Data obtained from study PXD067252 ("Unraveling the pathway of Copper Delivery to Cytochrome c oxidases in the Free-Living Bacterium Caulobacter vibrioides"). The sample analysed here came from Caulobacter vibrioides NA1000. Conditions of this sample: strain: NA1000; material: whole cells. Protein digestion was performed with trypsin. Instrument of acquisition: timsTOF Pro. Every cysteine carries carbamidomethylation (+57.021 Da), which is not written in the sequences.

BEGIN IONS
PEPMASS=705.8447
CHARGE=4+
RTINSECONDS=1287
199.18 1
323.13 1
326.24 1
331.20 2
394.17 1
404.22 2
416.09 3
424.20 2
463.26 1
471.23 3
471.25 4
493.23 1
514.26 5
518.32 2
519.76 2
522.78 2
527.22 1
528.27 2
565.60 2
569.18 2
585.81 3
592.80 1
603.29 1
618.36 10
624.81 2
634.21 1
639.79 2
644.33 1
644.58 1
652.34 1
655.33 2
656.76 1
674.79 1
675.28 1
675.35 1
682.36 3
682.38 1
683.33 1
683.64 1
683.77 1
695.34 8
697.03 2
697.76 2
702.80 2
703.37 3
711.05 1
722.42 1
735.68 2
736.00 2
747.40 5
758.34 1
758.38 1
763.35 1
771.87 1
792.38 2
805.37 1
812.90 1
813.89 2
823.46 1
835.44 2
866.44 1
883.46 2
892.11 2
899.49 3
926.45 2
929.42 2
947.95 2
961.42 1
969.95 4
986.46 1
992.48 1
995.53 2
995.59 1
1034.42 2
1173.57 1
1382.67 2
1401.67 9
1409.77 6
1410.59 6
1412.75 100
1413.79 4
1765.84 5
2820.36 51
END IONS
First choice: MNNVGRPTRPEAANDAANGHETLTGAR, possible, 60%
Peak assignments: y4 (404.22) | y9++ (471.25) | y10-NH3++ (519.76) | y10++ (528.27) | b16+++ (565.60) | y6 (618.36) | y7 (747.40) | y8-H2O (866.44) | b17 (1765.84) | prec (2820.36)
Probable co-eluting peptide: IIVVGHTDTSGSPK [z=2] - b3 (326.24) | y3 (331.20) | y8 (792.38) | y9 (929.42)